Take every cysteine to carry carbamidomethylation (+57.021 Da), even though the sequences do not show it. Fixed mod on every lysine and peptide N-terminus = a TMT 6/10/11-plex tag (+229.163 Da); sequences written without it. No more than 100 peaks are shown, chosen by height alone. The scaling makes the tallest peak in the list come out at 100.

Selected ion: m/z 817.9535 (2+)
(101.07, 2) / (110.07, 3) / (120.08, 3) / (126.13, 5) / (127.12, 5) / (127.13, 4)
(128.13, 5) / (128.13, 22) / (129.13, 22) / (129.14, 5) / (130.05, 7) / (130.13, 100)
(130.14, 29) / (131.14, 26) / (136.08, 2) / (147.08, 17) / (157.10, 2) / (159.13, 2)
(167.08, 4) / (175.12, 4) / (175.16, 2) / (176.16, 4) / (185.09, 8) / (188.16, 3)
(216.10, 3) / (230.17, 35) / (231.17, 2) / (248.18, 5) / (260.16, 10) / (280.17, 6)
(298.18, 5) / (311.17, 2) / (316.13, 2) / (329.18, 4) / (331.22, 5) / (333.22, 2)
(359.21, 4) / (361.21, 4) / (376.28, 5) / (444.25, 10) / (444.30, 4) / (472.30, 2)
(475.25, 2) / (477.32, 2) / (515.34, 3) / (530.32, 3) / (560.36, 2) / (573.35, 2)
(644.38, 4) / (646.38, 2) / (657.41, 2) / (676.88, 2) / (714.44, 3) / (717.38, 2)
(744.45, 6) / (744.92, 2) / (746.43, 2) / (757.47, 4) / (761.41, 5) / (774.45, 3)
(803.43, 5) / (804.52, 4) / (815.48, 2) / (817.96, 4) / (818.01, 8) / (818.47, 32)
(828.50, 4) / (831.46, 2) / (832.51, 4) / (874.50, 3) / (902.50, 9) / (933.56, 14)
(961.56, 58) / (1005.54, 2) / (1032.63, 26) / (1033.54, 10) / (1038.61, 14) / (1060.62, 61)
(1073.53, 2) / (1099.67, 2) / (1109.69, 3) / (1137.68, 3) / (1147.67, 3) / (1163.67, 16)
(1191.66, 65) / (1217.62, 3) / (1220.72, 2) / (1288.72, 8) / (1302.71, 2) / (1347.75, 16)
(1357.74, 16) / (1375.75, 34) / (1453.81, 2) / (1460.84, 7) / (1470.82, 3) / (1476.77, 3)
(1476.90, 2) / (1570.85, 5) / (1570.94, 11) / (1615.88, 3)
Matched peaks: 147.08: y1+; 260.16: y2+; 444.25: y4+; 361.21: b1+; 475.25: b2+; 832.51: b3+; 961.56: b4+; 1060.62: b5+; 1191.66: b6+; 1288.72: b7+; 1375.75: b8+; 744.92: b9++; 329.18: y3-H2O+; 815.48: b3-NH3+; 1357.74: b8-H2O+; 1470.82: b9-H2O+; 333.22: a1+; 804.52: a3+; 933.56: a4+; 1032.63: a5+; 1163.67: a6+; 1347.75: a8+; 817.96: precursor++; 157.10: internal PS-CO; 167.08: internal PS-H2O; 185.09: internal PS; 280.17: internal PSI-H2O; 298.18: internal PSI; 316.13: internal MPS; 101.07: immonium Q; 230.17: intact tag; 126.13: reporter ion; 127.12: reporter ion; 127.13: reporter ion; 128.13: reporter ion; 128.13: reporter ion; 129.13: reporter ion; 129.14: reporter ion; 130.13: reporter ion; 130.14: reporter ion; 131.14: reporter ion; 231.17: intact tag isotope
Likeliest peptide: MNKEVMPSIQ 0.99
Modifications: only the fixed ones; Chemical formula: C65[13C]8H125N15[15N]2O20S2; Precursor error: -0.8 ppm; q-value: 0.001; Protein: Gastrokine-1 (GKN1, Q9NS71); Taxon: Homo sapiens; Neutral mass: 1633.892 Da

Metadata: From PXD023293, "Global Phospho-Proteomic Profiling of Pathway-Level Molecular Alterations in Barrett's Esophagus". The sample material stems from Homo sapiens. Experimental condition: material: esophageal biopsy; multiplexed: Barrett's esophagus, paired adjacent normal and non-Barrett's control biopsies. Digest: trypsin. MS used: Q Exactive HF-X. Peaks come from MaxQuant's processed lists, in which most multiply charged fragments are given as 1+.